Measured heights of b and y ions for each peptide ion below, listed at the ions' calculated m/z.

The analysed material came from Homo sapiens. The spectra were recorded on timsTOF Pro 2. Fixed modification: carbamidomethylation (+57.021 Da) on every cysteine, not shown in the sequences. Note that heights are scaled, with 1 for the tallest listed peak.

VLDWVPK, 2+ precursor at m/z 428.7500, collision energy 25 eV
> 244.17 0.71 <y2>
> 343.23 0.52 <y3>
> 514.27 0.24 <b4>
> 529.31 0.61 <y4>
> 613.33 0.20 <b5>
> 644.34 1.00 <y5>
> 757.42 0.53 <y6>

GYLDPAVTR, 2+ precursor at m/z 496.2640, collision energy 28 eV
> 276.17 0.18 <y2>
> 334.18 0.31 <b3>
> 446.27 0.42 <y4>
> 543.32 1.00 <y5>
> 658.35 0.75 <y6>
> 716.36 0.30 <b7>
> 771.44 0.45 <y7>

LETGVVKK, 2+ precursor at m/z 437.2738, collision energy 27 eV
> 243.13 0.18 <b2>
> 275.21 0.13 <y2>
> 344.18 0.10 <b3>
> 374.28 0.18 <y3>
> 401.20 0.04 <b4>
> 473.34 0.05 <y4>
> 500.27 0.10 <b5>
> 530.37 0.13 <y5>
> 599.34 0.08 <b6>
> 631.41 1.00 <y6>
> 760.46 0.45 <y7>

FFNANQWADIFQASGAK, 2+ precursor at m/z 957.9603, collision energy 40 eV
> 275.17 0.42 <y3>
> 362.20 0.52 <y4>
> 409.19 0.52 <b3>
> 433.24 0.50 <y5>
> 480.22 0.23 <b4>
> 561.30 0.24 <y6>
> 594.27 1.00 <b5>
> 708.37 0.38 <y7>
> 722.33 0.44 <b6>
> 821.45 0.31 <y8>
> 908.40 0.11 <b7>
> 936.48 0.28 <y9>
> 979.44 0.82 <b8>
> 1007.52 0.20 <y10>
> 1193.59 0.56 <y11>
> 1321.65 0.22 <y12>
> 1435.70 0.26 <y13>
> 1506.73 0.11 <y14>

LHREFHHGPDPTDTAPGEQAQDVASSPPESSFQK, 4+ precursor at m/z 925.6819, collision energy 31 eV
> 422.24 0.36 <y3>
> 460.23 0.41 <y8++>
> 503.75 0.46 <y9++>
> 509.27 0.30 <y4>
> 582.78 0.46 <y11++>
> 596.30 0.56 <y5>
> 632.31 1.00 <y12++>
> 789.38 0.37 <y15++>
> 822.40 0.46 <y7>
> 919.45 0.59 <y8>
> 994.96 0.35 <y19++>
> 1006.48 0.18 <y9>
> 1093.52 0.16 <y10>
> 1097.51 0.43 <b20++>
> 1161.54 0.33 <b21++>
> 1164.55 0.38 <y11>
> 1647.23 0.41 <y31++>

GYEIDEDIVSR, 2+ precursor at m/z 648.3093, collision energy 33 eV
> 221.09 0.03 <b2>
> 262.15 0.10 <y2>
> 350.13 0.24 <b3>
> 361.22 0.11 <y3>
> 463.22 0.06 <b4>
> 474.30 0.09 <y4>
> 578.25 0.07 <b5>
> 589.33 0.32 <y5>
> 707.29 0.10 <b6>
> 718.37 0.15 <y6>
> 822.32 0.08 <b7>
> 833.40 1.00 <y7>
> 935.40 0.05 <b8>
> 946.48 0.38 <y8>
> 1034.47 0.03 <b9>
> 1075.53 0.22 <y9>

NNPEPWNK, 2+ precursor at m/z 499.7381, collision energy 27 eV
> 229.09 0.06 <b2>
> 261.16 0.13 <y2>
> 326.15 0.06 <b3>
> 447.24 0.08 <y3>
> 455.19 0.04 <b4>
> 544.29 0.63 <y4>
> 673.33 0.15 <y5>
> 770.38 1.00 <y6>
> 884.43 0.05 <y7>

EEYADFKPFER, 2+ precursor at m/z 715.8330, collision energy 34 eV
> 259.09 0.35 <b2>
> 304.16 0.47 <y2>
> 422.16 0.96 <b3>
> 451.23 0.55 <y3>
> 493.19 0.50 <b4>
> 548.28 0.34 <y4>
> 608.22 0.55 <b5>
> 676.38 0.56 <y5>
> 755.29 0.37 <b6>
> 823.45 0.65 <y6>
> 883.38 0.34 <b7>
> 938.47 1.00 <y7>
> 980.44 0.51 <b8>
> 1009.51 0.66 <y8>
> 1172.57 0.27 <y9>
> 1256.55 0.27 <b10>

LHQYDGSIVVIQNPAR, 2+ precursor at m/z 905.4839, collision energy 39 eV
> 251.15 0.44 <b2>
> 343.21 0.53 <y3>
> 379.21 0.67 <b3>
> 457.25 0.55 <y4>
> 542.27 0.52 <b4>
> 585.31 0.63 <y5>
> 657.30 1.00 <b5>
> 698.39 0.57 <y6>
> 714.32 0.58 <b6>
> 797.46 0.49 <y7>
> 801.35 0.36 <b7>
> 896.53 0.28 <y8>
> 914.44 0.83 <b8>
> 1009.62 0.52 <y9>
> 1013.51 0.46 <b9>
> 1096.65 0.52 <y10>
> 1112.57 0.45 <b10>
> 1153.67 0.47 <y11>
> 1268.70 0.54 <y12>
> 1353.72 0.27 <b12>
> 1431.76 0.54 <y13>

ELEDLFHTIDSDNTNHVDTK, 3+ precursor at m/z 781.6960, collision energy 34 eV
> 243.13 0.25 <b2>
> 248.16 1.00 <y2>
> 363.19 0.37 <y3>
> 462.26 0.38 <y4>
> 487.20 0.18 <b4>
> 493.23 0.34 <b8++>
> 565.76 0.11 <y10++>
> 599.31 0.25 <y5>
> 600.29 0.10 <b5>
> 679.81 0.22 <y12++>
> 708.32 0.36 <b12++>
> 730.34 0.40 <y13++>
> 747.36 0.13 <b6>
> 765.34 0.24 <b13++>
> 798.87 0.25 <y14++>
> 814.41 0.24 <y7>
> 872.40 0.09 <y15++>
> 872.89 0.21 <b15++>
> 884.41 0.12 <b7>
> 928.45 0.22 <y8>
> 928.94 0.22 <y16++>
> 941.42 0.23 <b16++>
> 985.46 0.11 <b8>
> 986.46 0.43 <y17++>
> 990.95 0.48 <b17++>
> 1043.48 0.21 <y9>
> 1048.46 0.68 <b18++>
> 1050.98 0.46 <y18++>
> 1107.52 0.25 <y19++>
> 1213.57 0.17 <b10>
> 1245.53 0.30 <y11>
> 1300.61 0.26 <b11>
> 1459.67 0.10 <y13>

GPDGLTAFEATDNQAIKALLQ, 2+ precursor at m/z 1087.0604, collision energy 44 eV
> 440.21 0.86 <b5>
> 444.28 0.85 <y4>
> 541.26 0.25 <b6>
> 572.38 1.00 <y5>
> 612.30 0.39 <b7>
> 685.46 0.36 <y6>
> 756.50 0.49 <y7>
> 759.37 0.23 <b8>
> 998.60 0.42 <y9>
> 1060.49 0.12 <b11>
> 1113.63 0.49 <y10>
> 1214.67 0.57 <y11>
> 1285.71 0.66 <y12>
> 1417.62 0.64 <b14>
> 1488.66 0.48 <b15>
> 1601.74 0.37 <b16>

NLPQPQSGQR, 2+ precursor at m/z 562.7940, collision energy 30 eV
> 228.13 0.21 <b2>
> 325.19 0.25 <b3>
> 360.20 0.30 <y3>
> 447.23 0.25 <y4>
> 453.25 0.29 <b4>
> 575.29 0.32 <y5>
> 672.34 1.00 <y6>
> 800.40 0.29 <y7>
> 897.45 0.61 <y8>

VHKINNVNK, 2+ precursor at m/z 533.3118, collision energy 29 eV
> 237.13 0.60 <b2>
> 365.23 0.70 <b3>
> 478.31 0.59 <b4>
> 588.31 0.68 <y5>
> 592.36 0.19 <b5>
> 701.39 0.76 <y6>
> 706.40 0.33 <b6>
> 805.47 0.29 <b7>
> 829.49 1.00 <y7>
> 919.51 0.45 <b8>